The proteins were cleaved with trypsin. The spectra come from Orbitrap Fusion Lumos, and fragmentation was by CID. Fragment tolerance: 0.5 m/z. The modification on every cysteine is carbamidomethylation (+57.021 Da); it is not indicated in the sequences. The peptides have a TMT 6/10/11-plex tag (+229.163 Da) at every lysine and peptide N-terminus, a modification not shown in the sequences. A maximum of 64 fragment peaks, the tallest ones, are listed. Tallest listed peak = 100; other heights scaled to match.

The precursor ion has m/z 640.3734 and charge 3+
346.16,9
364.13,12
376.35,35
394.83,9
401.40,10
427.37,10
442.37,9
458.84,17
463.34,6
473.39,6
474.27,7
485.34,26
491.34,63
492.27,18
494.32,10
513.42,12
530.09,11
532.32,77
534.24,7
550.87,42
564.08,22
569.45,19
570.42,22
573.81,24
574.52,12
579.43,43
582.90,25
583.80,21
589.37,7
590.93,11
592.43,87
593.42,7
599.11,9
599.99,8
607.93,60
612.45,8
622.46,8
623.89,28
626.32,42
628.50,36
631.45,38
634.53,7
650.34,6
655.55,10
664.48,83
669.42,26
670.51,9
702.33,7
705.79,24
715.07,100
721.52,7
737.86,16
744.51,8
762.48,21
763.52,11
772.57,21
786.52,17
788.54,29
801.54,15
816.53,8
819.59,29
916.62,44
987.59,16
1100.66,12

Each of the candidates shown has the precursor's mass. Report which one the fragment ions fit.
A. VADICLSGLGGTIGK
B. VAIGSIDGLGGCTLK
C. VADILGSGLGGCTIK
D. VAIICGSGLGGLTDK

Option D: VAIICGSGLGGLTDK. Matched b and y fragment ions: 3 for A, 4 for B, 3 for C and 11 for D.

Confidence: very high, 99%
What each peak is: {"y(1)": 376.35, "y(2)": 491.34, "y(3)": 592.43, "y(5)": 762.48, "y(6)": 819.59, "b(3)": 513.42, "b(5)": 786.52, "b(8)": 987.59, "b(8)++": 494.32, "b(9)": 1100.66, "b(9)++": 550.87, "b(10)++": 579.43, "b(11)++": 607.93, "b(12)++": 664.48, "b(13)++": 715.07, "b(14)++": 772.57, "y(2)-H2O": 473.39, "y(2)-NH3": 474.27, "y(5)-H2O": 744.51, "y(6)-H2O": 801.54, "b(10)-H2O++": 570.42, "b(11)-H2O++": 599.11, "b(12)-H2O++": 655.55, "a(3) or b(8)-H2O++": 485.34, "precursor-H2O+++": 634.53, "y(2) isotope": 492.27, "y(3) isotope": 593.42, "y(5) isotope": 763.52}